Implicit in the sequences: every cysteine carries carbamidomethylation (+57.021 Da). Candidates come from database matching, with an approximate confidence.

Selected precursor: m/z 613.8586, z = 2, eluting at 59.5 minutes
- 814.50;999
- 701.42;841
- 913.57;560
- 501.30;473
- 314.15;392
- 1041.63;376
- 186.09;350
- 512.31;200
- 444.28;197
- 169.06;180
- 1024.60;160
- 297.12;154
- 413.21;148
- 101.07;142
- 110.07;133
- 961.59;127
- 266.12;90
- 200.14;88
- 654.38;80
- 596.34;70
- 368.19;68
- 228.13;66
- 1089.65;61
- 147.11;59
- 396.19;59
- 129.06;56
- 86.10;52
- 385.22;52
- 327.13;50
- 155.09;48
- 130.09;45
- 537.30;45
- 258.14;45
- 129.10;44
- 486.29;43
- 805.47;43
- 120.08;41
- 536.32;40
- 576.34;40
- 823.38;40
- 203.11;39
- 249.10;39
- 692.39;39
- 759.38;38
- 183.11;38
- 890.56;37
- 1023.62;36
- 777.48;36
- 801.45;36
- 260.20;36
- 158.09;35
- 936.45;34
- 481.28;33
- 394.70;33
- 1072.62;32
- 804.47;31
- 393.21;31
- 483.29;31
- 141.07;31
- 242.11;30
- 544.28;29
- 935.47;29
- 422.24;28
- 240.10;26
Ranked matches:
1) GQQVISLGPSLK | 99%
Theoretical neutral mass: 1225.7030 Da; Precursor error: -0.3 ppm; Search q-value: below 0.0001; Protein's organism: Toxoplasma gondii; Residues the ladder does not order: G1-Q2, S6-L7, P9-S10
Peak assignments: {"y1": 147.11, "y2": 260.20, "y4": 444.28, "y5": 501.30, "y7": 701.42, "y8": 814.50, "y9": 913.57, "y10": 1041.63, "b2": 186.09, "b3": 314.15, "b4": 413.21, "y1-H2O": 129.10, "y1-NH3": 130.09, "y5-H2O": 483.29, "y10-H2O": 1023.62, "y10-NH3": 1024.60, "y10-H2O++": 512.31, "y11-H2O++": 576.34, "b2-NH3": 169.06, "b3-NH3": 297.12, "b4-NH3": 396.19, "a2": 158.09, "a4": 385.22, "int. QV-CO": 200.14, "int. QV": 228.13, "int. GPS": 242.11, "int. SLG": 258.14, "Imm-L/I": 86.10, "Imm-Q": 101.07}

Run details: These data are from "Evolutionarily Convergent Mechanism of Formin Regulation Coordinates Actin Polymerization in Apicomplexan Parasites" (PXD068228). The sample originates from Toxoplasma gondii ME49. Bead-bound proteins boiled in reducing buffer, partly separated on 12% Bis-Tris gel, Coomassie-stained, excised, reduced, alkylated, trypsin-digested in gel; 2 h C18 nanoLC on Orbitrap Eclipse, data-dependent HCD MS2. The sample: strain: ME49; extract: in-gel tryptic digest. The digesting enzyme was trypsin. MS instrument: Orbitrap Eclipse.